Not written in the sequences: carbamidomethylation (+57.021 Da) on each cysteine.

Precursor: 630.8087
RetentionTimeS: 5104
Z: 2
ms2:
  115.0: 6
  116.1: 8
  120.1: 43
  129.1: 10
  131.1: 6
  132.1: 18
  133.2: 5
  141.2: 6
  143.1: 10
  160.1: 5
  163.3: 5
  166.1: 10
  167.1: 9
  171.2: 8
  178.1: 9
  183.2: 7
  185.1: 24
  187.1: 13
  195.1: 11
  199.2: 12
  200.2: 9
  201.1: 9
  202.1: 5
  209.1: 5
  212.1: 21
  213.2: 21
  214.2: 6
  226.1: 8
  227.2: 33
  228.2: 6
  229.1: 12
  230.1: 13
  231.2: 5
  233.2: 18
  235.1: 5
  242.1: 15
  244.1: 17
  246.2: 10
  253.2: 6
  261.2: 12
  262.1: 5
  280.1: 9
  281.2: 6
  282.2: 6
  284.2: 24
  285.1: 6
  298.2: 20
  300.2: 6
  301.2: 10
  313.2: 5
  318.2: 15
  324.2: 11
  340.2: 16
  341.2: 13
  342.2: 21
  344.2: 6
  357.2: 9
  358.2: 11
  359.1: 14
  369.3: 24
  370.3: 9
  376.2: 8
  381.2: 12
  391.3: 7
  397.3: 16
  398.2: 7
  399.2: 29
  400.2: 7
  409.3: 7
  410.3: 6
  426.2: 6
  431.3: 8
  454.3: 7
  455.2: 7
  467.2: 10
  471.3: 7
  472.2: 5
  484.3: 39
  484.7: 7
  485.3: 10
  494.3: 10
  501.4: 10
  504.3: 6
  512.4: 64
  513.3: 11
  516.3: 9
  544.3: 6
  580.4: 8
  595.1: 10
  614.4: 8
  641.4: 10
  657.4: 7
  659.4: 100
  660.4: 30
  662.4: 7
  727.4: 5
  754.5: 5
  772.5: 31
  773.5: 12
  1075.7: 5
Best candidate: DPEGLFLQDNI
Est. probability: 0.99
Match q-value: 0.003
Observed mass: 1259.603 Da
Fragment ions: 132.1 = y1, 246.2 = y2, 213.2 = b2, 342.2 = b3, 399.2 = b4, 512.4 = b5, 659.4 = b6, 772.5 = b7, 344.2 = y3-NH3, 471.3 = y4-H2O, 195.1 = b2-H2O, 324.2 = b3-H2O, 381.2 = b4-H2O, 494.3 = b5-H2O, 641.4 = b6-H2O, 754.5 = b7-H2O, 185.1 = a2, 120.1 = Imm-F, 400.2 = b4 isotope, 513.3 = b5 isotope, 660.4 = b6 isotope, 773.5 = b7 isotope

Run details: The protease used was trypsin. Which fragmentation method? HCD. Low-resolution MS/MS; allow 0.5 m/z on fragment masses.